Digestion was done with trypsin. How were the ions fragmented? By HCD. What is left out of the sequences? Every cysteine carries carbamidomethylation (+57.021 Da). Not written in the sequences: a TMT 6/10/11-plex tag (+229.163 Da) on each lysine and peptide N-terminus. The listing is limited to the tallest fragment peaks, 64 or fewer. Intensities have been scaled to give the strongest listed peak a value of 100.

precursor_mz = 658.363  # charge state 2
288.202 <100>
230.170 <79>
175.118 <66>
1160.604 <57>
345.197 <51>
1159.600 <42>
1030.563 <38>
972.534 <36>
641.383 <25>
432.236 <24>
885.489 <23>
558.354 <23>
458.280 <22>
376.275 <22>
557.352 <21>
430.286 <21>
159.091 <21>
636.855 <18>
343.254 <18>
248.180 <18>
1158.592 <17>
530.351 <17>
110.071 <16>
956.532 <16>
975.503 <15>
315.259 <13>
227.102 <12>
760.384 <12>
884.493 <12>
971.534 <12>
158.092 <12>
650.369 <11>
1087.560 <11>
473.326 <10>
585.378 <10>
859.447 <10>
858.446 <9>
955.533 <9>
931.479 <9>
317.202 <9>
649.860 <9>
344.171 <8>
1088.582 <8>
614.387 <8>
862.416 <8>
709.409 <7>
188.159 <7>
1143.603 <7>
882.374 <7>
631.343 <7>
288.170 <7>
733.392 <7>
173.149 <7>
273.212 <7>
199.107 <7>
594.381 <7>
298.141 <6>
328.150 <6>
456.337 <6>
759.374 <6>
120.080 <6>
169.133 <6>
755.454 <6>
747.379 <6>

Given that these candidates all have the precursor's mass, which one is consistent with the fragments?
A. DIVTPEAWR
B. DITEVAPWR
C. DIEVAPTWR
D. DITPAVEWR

A: DIVTPEAWR.

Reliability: 99%
Assignments: 175.118 y1 | 432.236 y3 | 759.374 y6 | 858.446 y7 | 971.534 y8 | 345.197 b1 | 458.280 b2 | 557.352 b3 | 755.454 b5 | 884.493 b6 | 955.533 b7 | 158.092 y1-NH3 | 344.171 y2-NH3 | 317.202 a1 | 430.286 a2 | 649.860 p-NH3++ | 298.141 internal PEA | 328.150 internal TPE | 159.091 W immonium | 230.170 intact tag | 859.447 y7 13C